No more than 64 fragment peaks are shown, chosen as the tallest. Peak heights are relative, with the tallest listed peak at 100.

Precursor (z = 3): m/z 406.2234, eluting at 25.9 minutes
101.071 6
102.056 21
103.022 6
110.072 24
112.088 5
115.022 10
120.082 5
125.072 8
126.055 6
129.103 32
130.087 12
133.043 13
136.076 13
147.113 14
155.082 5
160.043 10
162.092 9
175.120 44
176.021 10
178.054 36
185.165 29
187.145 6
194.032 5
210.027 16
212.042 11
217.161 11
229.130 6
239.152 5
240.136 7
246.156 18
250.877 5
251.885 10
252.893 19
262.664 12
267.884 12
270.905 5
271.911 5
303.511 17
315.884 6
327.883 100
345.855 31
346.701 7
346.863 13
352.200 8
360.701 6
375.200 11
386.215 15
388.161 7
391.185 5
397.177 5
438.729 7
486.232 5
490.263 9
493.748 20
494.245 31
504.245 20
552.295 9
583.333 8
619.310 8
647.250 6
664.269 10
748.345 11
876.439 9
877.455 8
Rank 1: LVQKEESLDR (0.99)
Theoretical neutral mass: 1215.6459 Da
Precursor mass error: +2.0 ppm
Intensity explained: 24%
Cleavages seen: 6 of 9
Precursor neutral mass: 1215.648 Da
Explained peaks: {"immonium Q": 101.071, "immonium E": 102.056, "immonium R-NH3": 112.088, "y1": 175.120, "a2": 185.165, "y7++": 438.729, "y4": 490.263, "y8-H2O++": 493.748, "y8-NH3++": 494.245, "y9++": 552.295, "y5": 619.310, "y6": 748.345, "y7": 876.439}

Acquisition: In terms of species, the sample is from Cohnella sp. Conditions of this sample: strain: 56 VKM B-36720; genome: JAZDQE000000000; material: culture supernatant (secretome); extract: in-gel tryptic digest. Digest: trypsin. The instrument was Q Exactive HF, and the fragmentation method was HCD.